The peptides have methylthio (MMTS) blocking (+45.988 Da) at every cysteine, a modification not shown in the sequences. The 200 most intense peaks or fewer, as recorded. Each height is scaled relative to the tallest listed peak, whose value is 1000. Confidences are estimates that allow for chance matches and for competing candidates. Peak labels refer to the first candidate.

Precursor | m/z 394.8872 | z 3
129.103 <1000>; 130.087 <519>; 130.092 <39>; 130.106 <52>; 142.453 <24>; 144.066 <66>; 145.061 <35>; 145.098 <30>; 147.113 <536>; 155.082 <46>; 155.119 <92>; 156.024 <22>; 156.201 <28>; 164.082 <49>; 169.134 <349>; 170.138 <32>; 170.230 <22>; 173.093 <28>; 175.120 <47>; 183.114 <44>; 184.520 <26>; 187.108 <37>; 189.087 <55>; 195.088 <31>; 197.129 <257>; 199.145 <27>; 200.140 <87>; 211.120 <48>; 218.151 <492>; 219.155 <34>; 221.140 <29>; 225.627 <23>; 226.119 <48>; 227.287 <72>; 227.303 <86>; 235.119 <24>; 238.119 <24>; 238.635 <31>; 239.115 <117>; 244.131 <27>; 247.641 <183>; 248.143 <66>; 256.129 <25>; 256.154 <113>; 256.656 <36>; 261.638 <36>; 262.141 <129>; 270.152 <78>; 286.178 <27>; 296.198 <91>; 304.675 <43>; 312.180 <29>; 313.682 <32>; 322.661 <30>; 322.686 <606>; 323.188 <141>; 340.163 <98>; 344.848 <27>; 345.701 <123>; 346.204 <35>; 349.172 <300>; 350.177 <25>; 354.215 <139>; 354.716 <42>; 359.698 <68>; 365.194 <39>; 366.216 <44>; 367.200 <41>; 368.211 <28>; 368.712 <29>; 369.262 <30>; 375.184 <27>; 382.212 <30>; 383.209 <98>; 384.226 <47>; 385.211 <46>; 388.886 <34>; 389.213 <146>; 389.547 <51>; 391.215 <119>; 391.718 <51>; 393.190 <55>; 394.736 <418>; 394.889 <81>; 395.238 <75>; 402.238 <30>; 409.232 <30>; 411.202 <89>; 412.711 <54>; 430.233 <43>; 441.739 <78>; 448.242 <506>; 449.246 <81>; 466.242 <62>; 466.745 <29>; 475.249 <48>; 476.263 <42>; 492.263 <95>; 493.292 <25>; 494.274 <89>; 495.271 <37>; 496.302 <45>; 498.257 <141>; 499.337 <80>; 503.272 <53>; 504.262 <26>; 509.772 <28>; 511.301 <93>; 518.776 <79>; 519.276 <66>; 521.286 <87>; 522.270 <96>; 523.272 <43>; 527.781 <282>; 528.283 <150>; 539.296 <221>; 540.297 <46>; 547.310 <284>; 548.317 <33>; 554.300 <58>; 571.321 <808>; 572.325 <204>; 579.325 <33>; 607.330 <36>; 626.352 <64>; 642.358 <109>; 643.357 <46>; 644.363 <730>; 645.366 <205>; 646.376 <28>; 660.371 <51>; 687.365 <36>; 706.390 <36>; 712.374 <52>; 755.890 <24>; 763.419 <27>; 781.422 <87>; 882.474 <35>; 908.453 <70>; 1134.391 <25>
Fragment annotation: y1-H2O at 129.103, y1-NH3 at 130.087, y1-H2O isotope at 130.106, int. AT-CO at 145.098, y1 at 147.113, int. AT-H2O at 155.082, int. PV-CO at 169.134, int. PV-CO isotope at 170.138, int. AT at 173.093, b2-NH3 at 183.114, int. VS at 187.108, int. PV at 197.129, int. VV at 199.145, b2 at 200.140, int. TH-CO at 211.120, int. HP at 235.119, int. TH at 239.115, y2-H2O at 244.131, b5-NH3^2+ at 261.638, y2 at 262.141, b5^2+ at 270.152, int. VVS at 286.178, int. PVV at 296.198, y6-H2O^2+ at 313.682, y6^2+ at 322.686, y6^2+ isotope at 323.188, int. TTH at 340.163, y3 at 349.172, y3 isotope at 350.177, b7-NH3^2+ at 359.698, b7^2+ at 368.211, y7-H2O^2+ at 382.212, b4-H2O at 384.226, b4-NH3 at 385.211, parent-H2O^3+ at 388.886, parent-NH3^3+ at 389.213, parent-NH3^3+ isotope at 389.547, y7^2+ at 391.215, y7^2+ isotope at 391.718, parent^3+ at 394.889, b4 at 402.238, b8-NH3^2+ at 409.232, int. ATTH at 411.202, y4-H2O at 430.233, y8^2+ at 441.739, y4 at 448.242, y4 isotope at 449.246, y9^2+ at 492.263, int. PVVSD at 498.257, b10-H2O^2+ at 509.772, a5 at 511.301, b10^2+ at 518.776, b10^2+ isotope at 519.276, b5-H2O at 521.286, b5-NH3 at 522.270, b5-NH3 isotope at 523.272, y10^2+ at 527.781, y10^2+ isotope at 528.283, b5 at 539.296, b5 isotope at 540.297, y5 at 547.310, y5 isotope at 548.317, y6-H2O at 626.352, y6 at 644.363, y6 isotope at 645.366, y7-H2O at 763.419, y7 at 781.422, y8 at 882.474
Putative peptide: KATTHPVVSDK, confident, 99%
PTMs: none; Mass error: -0.6 ppm; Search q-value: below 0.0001; Measured neutral mass: 1181.640 Da

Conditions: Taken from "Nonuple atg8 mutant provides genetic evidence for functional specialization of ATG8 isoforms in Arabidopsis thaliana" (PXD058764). Species: Arabidopsis thaliana. Sample conditions: strain: Col-0; material: seedlings, 7-day-old; extract: streptavidin pull-down of biotinylated proteins, on-bead trypsin digest. The protein sample was treated with trypsin for digestion. These are HCD spectra acquired on Orbitrap Exploris 480.